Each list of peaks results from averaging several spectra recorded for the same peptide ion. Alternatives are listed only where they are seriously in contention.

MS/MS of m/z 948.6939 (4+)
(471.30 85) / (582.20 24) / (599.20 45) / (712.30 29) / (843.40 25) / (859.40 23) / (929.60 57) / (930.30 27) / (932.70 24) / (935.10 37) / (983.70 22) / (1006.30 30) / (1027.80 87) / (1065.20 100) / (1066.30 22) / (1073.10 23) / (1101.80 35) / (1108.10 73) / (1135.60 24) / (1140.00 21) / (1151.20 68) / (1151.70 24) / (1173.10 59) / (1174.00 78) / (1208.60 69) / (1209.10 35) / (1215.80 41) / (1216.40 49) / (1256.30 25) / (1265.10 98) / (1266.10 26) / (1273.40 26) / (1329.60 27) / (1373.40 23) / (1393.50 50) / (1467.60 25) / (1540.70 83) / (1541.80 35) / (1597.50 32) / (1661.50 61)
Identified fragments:
y5: 471.30
y6 +Q: 599.20
y7 +I: 712.30
y8 +M[+15.9949]: 859.40
y9 +F: 1006.30
y10 +E: 1135.60
b17 2+: 929.60
b20 2+ +DNN: 1101.80
b21 2+ +V: 1151.20
b22 2+ +D: 1208.60
b23 2+ +I: 1265.10
b25 2+ +QE: 1393.50
b26 2+ +F: 1467.60
b27 2+ +M[+15.9949]: 1540.70
b28 2+ +I: 1597.50
b29 2+ +Q: 1661.50
y6-NH3: 582.20
b23-H2O 2+ or b23-NH3 2+: 1256.30
Best match: YSMPVPMM[+15.9949]NIINGGEHADNNVDIQEFM[+15.9949]IQPVGAK, probability 30% / YSMPVPM[+15.9949]MNIINGGEHADNNVDIQEFM[+15.9949]IQPVGAK, probability 30% / YSM[+15.9949]PVPMMNIINGGEHADNNVDIQEFM[+15.9949]IQPVGAK, probability 25%
From protein: Enolase (eno, P0A6P9)
Location: 144-177

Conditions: Source species: Escherichia coli. Fragmented by CID. Fragments were measured at unit resolution, so match them within 0.5 m/z.